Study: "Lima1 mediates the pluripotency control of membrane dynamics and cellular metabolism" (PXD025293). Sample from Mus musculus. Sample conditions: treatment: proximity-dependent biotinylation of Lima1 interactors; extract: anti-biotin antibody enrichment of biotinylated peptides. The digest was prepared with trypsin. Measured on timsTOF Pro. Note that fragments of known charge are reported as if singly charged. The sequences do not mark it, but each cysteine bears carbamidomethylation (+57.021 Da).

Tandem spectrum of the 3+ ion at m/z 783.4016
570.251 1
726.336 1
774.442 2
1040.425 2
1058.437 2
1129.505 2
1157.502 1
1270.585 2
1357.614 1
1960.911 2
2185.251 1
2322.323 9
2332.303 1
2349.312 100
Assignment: HVTHSDFM(ox)SVLSNIDYILIK
Assignment confidence: 0.60
Peak labels: b_10-H2O++ (570.251), b_9-H2O+ (1040.425), b_9+ (1058.437), a_10+ (1129.505), b_10+ (1157.502), b_11+ (1270.585), b_12+ (1357.614)